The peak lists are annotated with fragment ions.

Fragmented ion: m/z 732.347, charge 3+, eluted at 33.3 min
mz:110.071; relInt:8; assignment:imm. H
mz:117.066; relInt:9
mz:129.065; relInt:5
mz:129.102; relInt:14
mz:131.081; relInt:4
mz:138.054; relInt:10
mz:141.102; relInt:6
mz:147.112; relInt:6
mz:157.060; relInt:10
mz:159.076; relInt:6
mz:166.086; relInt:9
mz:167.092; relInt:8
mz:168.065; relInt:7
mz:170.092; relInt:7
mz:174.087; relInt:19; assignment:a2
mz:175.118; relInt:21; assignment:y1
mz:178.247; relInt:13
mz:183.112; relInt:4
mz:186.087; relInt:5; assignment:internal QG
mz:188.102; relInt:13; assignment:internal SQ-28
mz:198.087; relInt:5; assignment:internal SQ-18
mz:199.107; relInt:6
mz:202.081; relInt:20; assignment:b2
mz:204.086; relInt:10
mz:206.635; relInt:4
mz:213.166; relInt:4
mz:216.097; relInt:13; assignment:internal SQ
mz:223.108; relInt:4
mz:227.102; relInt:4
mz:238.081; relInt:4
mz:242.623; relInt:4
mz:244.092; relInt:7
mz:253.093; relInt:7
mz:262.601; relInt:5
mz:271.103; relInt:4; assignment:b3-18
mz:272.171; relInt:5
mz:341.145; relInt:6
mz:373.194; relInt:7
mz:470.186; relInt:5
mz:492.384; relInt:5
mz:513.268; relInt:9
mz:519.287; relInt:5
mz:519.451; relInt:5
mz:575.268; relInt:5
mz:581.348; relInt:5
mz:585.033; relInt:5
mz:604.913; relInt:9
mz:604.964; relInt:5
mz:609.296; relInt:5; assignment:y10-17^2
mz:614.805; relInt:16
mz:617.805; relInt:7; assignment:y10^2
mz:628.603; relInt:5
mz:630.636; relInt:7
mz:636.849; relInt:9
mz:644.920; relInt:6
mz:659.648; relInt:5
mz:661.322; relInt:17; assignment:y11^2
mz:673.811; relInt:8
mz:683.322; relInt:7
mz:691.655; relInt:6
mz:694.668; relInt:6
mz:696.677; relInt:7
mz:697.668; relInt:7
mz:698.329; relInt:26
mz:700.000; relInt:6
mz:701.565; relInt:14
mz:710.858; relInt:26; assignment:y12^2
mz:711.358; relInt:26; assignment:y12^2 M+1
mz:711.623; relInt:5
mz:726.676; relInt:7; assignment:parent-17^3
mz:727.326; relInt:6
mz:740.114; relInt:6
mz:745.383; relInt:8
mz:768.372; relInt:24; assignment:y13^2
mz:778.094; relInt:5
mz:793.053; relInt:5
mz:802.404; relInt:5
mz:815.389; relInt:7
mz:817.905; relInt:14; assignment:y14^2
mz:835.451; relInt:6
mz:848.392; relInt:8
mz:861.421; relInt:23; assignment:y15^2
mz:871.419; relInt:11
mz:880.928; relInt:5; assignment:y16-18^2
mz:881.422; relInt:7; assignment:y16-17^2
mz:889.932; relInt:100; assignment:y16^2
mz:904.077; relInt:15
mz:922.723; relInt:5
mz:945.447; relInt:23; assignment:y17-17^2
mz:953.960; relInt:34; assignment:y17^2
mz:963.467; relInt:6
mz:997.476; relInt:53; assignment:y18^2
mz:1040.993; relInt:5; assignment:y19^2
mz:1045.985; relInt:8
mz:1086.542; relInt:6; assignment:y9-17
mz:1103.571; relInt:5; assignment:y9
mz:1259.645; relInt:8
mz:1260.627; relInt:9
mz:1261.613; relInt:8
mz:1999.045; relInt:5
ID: NSSQGSVDVSMGH[+57.0215]SSFISRR
Posterior probability: 65%
Other possibilities: other (confidence 35%)

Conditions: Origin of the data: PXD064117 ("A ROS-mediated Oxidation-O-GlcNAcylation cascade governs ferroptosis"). The sample material stems from Homo sapiens. The study examines how ferroptosis-induced reactive oxygen species oxidise and activate O-GlcNAc transferase (OGT), which O-GlcNAcylates FOXK2 to drive SLC7A11 transcription and ferroptosis resistance in hepatocellular carcinoma. Immunoprecipitated FOXK2 and gel-purified OGT were digested and analysed by LC-MS/MS to map O-GlcNAcylation and oxidation sites. Recorded for this sample: material: immunoprecipitated FOXK2 protein; extract: FOXK2 immunoprecipitation, S-Trap digest. Proteins were digested with trypsin. Spectra from Orbitrap Fusion Lumos, fragmentation method HCD.